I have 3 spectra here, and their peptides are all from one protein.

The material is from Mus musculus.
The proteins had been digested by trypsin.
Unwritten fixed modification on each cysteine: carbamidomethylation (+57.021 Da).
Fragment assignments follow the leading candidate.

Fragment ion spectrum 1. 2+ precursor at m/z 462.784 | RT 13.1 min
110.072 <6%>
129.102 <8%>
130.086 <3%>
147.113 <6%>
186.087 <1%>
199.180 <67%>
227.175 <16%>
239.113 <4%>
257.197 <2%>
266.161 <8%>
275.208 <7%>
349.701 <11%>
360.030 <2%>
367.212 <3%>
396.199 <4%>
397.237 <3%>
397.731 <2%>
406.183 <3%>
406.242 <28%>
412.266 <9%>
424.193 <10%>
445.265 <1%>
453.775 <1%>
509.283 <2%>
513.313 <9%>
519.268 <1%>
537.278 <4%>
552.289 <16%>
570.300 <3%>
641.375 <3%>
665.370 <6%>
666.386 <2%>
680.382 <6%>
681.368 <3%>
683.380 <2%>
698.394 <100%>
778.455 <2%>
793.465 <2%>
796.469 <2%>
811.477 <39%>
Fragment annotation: 147.11 = y1 +K, 275.21 = y2 +K, 412.27 = y3 +H, 513.31 = y4 +T, 641.38 = y5 +Q, 698.39 = y6 +G, 349.70 = y6++, 811.48 = y7 +L, 406.24 = y7++, 227.18 = b2 +IL, 778.46 = b7, 129.10 = y1-H2O, 130.09 = y1-NH3, 257.20 = y2-H2O, 680.38 = y6-H2O, 681.37 = y6-NH3, 793.47 = y7-H2O, 397.24 = y7-H2O++, 397.73 = y7-NH3++, 199.18 = a2, 453.78 = precursor-H2O++, 186.09 = GQ internal, 239.11 = TH internal, 266.16 = HK internal, 367.21 = THK internal, 424.19 = GQTH internal, 110.07 = imm H
Likeliest peptide: ILGQTHKK (confident, 99%)

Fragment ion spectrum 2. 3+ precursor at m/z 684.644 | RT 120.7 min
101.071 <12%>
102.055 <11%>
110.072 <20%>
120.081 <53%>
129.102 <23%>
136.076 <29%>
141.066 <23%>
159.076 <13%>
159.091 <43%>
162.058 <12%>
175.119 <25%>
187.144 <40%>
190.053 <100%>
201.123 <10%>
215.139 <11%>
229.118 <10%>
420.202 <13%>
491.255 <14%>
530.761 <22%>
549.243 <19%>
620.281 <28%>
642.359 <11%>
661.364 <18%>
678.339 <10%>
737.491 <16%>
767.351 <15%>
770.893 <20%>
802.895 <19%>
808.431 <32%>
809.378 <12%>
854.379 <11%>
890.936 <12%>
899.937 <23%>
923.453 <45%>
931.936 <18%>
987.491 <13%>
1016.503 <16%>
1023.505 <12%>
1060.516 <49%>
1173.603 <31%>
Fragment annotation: 175.12 = y1 +R, 491.26 = y4 +QST, 661.36 = y6 +GI, 808.43 = y7 +F, 923.45 = y8 +D, 1060.52 = y9 +H, 530.76 = y9++, 1173.60 = y10 +L, 802.90 = y14++, 931.94 = y16++ +EE, 190.05 = b1 +(ac)-M(ox), 770.89 = y14-CH4SO++, 899.94 = y16-CH4SO++, 162.06 = a1, 101.07 = imm Q, 102.06 = imm E, 110.07 = imm H, 120.08 = imm F
Likeliest peptide: (ac)-M(ox)EEGM(ox)NILHDFGIQSTR (confident, 99%)

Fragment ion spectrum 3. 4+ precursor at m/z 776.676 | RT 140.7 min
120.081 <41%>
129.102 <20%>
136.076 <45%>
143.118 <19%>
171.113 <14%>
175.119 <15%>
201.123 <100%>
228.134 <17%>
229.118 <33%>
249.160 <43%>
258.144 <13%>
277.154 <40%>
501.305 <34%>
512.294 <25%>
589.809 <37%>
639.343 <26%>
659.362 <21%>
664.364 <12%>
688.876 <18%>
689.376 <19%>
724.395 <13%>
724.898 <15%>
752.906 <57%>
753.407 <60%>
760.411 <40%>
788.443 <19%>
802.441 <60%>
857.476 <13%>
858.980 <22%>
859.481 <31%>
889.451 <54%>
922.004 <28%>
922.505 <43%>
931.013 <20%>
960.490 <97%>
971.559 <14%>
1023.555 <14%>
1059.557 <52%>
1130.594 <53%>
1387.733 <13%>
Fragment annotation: 175.12 = y1 +R, 512.29 = y4 +SHI, 659.36 = y5 +F, 760.41 = y6 +T, 889.45 = y7 +E, 960.49 = y8 +A, 1059.56 = y9 +V, 1130.59 = y10 +A, 1387.73 = y13 +SGI, 277.15 = b2 +IY, 589.81 = b10++, 639.34 = b11++ +V, 688.88 = b12++ +V, 724.40 = b13++ +A, 752.91 = b14++ +G, 802.44 = b15++ +V, 858.98 = b16++ +L, 931.01 = b18++ +SG, 922.00 = b18-H2O++, 249.16 = a2, 143.12 = VA-CO internal, 171.11 = VA internal, 201.12 = LS internal, 228.13 = QV internal, 258.14 = LSG internal, 120.08 = imm F, 136.08 = imm Y, 689.38 = b12++ 13C, 724.90 = b13++ 13C, 753.41 = b14++ 13C, 859.48 = b16++ 13C, 922.51 = b18-H2O++ 13C
Likeliest peptide: IYLAAHFPHQVVAGVLSGIAVAETFSHIR (confident, 99%)

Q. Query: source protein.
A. Glucose-6-phosphatase catalytic subunit 1 (G6pc1, P35576).

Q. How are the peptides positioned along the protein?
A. MEEGMNILHDFGIQSTR (1-17), IYLAAHFPHQVVAGVLSGIAVAETFSHIR (171-199), ILGQTHKK (348-355).

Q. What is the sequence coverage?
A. The peptides include 54 of the 357 residues of the protein (15%).